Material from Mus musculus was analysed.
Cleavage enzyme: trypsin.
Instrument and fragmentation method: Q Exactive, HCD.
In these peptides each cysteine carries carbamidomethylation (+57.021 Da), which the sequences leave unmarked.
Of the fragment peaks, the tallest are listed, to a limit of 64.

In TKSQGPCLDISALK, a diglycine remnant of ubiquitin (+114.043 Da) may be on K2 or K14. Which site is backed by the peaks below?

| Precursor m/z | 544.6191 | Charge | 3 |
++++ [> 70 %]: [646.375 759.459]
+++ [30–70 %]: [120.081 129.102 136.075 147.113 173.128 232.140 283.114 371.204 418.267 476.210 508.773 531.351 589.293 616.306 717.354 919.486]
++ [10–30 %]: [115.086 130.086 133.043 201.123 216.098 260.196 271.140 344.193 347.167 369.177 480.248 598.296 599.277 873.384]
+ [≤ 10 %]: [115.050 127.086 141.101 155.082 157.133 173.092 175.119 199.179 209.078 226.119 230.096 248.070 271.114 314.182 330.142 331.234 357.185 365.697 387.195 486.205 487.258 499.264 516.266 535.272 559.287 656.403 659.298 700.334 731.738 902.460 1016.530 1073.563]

The modified site is K2, giving TK[+114.0429]SQGPCLDISALK. b(5) at 616.306, y(6) at 646.375 and y(7) at 759.459 will fit K2 but will not fit K14.

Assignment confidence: 99%
Fragment ions:
| m/z | ion |
|---|---|
| 127.086 | int. GP-CO |
| 129.102 | y(1)-H2O |
| 130.086 | y(1)-NH3 |
| 133.043 | Imm-C(cam) |
| 147.113 | y(1) |
| 155.082 | int. GP |
| 201.123 | y(4)-NH3++ |
| 216.098 | int. SQ |
| 260.196 | y(2) |
| 271.140 | b(4)-H2O++ |
| 331.234 | y(3) |
| 344.193 | b(2) |
| 357.185 | b(6)++ |
| 418.267 | y(4) |
| 508.773 | y(9)++ |
| 531.351 | y(5) |
| 559.287 | b(4) |
| 598.296 | b(5)-H2O |
| 599.277 | b(5)-NH3 |
| 616.306 | b(5) |
| 646.375 | y(6) |
| 759.459 | y(7) |
| 873.384 | b(7) |
| 902.460 | y(8)-NH3 |
| 919.486 | y(8) |
| 1016.530 | y(9) |
| 1073.563 | y(10) |